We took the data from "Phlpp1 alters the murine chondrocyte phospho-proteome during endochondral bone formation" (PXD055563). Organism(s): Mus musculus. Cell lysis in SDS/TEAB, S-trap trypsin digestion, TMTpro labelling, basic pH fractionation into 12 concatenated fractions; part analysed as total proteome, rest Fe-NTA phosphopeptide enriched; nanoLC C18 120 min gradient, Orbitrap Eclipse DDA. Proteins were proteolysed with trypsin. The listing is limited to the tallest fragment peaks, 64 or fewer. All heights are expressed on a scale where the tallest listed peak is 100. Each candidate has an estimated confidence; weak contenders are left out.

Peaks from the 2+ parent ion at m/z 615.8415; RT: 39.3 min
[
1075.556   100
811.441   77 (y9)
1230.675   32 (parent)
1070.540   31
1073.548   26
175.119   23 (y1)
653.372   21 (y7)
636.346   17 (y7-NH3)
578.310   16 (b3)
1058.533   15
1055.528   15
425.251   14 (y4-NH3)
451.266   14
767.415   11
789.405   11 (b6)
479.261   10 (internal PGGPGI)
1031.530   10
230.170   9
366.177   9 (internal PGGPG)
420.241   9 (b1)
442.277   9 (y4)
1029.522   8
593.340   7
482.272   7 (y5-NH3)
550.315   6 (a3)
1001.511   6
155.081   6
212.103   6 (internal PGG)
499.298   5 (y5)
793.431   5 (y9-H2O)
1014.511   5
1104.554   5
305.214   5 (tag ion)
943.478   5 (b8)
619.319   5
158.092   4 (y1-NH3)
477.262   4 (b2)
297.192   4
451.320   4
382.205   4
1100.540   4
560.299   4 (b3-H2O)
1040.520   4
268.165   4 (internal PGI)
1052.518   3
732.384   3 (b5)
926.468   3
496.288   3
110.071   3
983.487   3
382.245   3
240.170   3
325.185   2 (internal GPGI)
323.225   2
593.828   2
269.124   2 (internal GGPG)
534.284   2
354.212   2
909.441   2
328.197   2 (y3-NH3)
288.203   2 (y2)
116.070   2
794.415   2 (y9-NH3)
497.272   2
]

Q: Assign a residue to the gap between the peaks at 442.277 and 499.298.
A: With a residue mass of 57.021, glycine (G) matches the gap of 57.021.

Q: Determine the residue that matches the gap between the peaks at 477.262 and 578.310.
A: gap=101.048; residue=threonine (T); residue mass=101.048

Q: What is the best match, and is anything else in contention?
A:
1. [TMTpro]-DGTPGGPGIR (prob. 0.99)